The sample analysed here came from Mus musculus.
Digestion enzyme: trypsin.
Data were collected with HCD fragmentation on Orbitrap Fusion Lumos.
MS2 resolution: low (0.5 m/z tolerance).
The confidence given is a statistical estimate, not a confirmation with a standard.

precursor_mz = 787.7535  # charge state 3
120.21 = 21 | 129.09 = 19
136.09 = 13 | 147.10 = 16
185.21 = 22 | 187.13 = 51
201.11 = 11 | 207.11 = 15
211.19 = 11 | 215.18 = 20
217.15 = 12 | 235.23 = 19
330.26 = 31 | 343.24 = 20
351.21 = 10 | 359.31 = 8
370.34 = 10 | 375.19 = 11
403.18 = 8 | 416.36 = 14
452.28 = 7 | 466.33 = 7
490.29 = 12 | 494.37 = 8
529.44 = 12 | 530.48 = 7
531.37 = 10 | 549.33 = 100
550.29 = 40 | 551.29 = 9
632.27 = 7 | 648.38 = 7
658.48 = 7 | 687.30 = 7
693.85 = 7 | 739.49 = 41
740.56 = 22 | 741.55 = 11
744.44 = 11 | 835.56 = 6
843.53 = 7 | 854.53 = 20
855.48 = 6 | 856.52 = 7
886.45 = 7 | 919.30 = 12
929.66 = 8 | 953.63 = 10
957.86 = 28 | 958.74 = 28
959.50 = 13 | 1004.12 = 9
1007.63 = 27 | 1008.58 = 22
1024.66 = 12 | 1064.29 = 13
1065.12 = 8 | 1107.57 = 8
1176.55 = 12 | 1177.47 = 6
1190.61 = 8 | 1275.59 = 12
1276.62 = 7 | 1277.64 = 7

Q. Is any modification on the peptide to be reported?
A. No, nothing to report.

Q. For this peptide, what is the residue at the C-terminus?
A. Lysine (K).

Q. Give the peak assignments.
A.
y1 +K 147.10
y3 +LV 359.31
y4 +G 416.36
y5 +L 529.44
y7 +PI 739.49
y7 2+ 370.34
y8 +D 854.53
y9 +V 953.63
y10 +A 1024.66
y15 2+ 843.53
y17 2+ +GD 929.66
y18 2+ +G 957.86
y20 2+ +IV 1064.29
y21 2+ +S 1107.57
b2 +FS 235.23
b10 2+ 531.37
b11 +E 1190.61
y1-H2O 129.09
b2-H2O 217.15
b3-H2O 330.26
a2 207.11
a7 648.38
y19 2+ or y10-NH3 1007.63
y7 M+1 740.56
y8 M+1 855.48

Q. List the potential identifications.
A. FSIVGGDRDNEFAVDPILGLVK - very strong

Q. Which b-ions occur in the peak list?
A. b2, b10 and b11.

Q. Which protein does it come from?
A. Protocadherin Fat 3 (Fat3, Q8BNA6), residues 3377 to 3398.

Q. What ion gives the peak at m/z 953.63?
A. For m/z 953.63, the assignment is y9: the last 9 residues (VDPILGLVK), charge 1+.